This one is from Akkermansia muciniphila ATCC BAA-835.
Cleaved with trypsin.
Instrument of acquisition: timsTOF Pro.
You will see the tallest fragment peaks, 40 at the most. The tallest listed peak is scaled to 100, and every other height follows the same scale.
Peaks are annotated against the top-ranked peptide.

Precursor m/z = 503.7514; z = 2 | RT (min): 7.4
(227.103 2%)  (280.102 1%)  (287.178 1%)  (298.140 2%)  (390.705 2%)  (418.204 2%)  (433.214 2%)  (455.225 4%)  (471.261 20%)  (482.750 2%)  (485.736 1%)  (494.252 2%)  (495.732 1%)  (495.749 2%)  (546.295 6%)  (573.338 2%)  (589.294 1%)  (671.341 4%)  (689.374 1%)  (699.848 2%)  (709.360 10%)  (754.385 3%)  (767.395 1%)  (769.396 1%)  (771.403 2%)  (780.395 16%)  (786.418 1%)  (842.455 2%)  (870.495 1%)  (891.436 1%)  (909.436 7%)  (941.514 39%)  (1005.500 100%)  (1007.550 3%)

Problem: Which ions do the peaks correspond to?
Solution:
418.204 y3 +QDR
546.295 y4 +K
709.360 y5 +Y
780.395 y6 +A
390.705 y6^2
909.436 y7 +E
455.225 y7^2
227.103 b2 +PE
298.140 b3 +A
589.294 b5 +YK
891.436 y7-H2O

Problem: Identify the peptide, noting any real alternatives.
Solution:
1. PEAYKQDR	99%

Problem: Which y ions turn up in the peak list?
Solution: y3, y4, y5, y6 and y7.

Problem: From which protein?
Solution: Capsular exopolysaccharide family (Amuc_1413, B2UKW3), residues 157 to 164.